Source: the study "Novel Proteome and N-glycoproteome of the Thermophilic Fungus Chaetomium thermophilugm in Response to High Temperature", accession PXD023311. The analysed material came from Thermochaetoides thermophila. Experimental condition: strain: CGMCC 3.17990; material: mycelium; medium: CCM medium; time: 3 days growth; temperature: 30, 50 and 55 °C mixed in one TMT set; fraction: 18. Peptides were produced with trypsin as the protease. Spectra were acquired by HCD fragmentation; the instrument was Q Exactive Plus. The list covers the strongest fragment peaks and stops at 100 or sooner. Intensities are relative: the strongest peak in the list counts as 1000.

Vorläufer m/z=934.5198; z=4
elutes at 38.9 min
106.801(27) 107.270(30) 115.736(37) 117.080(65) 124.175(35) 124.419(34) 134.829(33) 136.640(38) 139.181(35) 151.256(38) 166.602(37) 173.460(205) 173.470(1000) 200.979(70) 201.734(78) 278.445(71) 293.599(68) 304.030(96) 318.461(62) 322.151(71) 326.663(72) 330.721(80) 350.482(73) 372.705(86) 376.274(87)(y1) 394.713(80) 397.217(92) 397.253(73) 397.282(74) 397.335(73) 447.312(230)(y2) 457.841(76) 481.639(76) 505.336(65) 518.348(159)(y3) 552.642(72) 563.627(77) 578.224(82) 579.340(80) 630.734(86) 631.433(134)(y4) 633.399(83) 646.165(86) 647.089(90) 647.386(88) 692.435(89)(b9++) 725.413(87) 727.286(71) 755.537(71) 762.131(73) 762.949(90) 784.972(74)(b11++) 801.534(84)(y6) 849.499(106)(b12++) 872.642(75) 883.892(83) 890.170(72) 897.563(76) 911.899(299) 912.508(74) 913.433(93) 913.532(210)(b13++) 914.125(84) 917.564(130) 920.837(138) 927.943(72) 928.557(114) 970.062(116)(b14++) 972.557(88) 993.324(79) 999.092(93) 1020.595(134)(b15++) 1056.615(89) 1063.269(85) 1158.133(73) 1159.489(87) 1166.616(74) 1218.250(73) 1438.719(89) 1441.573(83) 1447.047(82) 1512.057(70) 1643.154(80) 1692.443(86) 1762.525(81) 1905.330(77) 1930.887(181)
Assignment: [TMT6plex]-VAFK[TMT6plex]PPATIGQEQLTATYDGEEEGILAAK[TMT6plex] (confidence 90%)
Formula: C160[13C]12H275N36[15N]3O52 | Precursor error: +3.1 ppm | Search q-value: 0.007 | Protein match: Chorismate synthase (CTHT_0015480, G0S202) | Observed mass: 3734.050 Da | Order not shown by the fragments: V1-I9, G10-Q11, A16-E23, G24-I25